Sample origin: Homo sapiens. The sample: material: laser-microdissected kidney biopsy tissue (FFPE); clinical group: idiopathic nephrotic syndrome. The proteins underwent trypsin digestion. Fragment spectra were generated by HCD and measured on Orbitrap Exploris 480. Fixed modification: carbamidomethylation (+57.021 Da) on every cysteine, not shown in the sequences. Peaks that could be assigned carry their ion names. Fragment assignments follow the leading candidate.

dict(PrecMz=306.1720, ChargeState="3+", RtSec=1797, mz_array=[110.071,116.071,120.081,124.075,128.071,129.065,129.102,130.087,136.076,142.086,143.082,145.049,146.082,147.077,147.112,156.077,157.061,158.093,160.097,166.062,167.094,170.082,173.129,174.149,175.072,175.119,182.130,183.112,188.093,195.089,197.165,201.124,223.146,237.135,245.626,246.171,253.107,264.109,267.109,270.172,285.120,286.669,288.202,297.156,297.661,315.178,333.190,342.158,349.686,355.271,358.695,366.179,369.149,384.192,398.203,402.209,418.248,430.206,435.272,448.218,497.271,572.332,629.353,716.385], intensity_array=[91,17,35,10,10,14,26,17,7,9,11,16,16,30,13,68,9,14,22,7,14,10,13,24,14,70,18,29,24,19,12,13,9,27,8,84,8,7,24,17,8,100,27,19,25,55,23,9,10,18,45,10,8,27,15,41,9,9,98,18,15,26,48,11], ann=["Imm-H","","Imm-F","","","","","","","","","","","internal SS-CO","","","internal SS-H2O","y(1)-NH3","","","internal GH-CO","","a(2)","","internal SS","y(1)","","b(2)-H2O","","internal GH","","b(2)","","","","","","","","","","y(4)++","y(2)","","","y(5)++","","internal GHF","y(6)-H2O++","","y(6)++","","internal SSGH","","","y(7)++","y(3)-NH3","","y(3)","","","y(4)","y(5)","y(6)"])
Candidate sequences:
1) LSSGHFLR (firm, 99%)
Elemental formula: C41H65N13O11
Mass error: +1.7 ppm
Cleavages seen: 7 of 7
Protein: Adenylate kinase 4, mitochondrial (AK4, P27144)
Taxon: Homo sapiens
Precursor neutral mass: 915.494 Da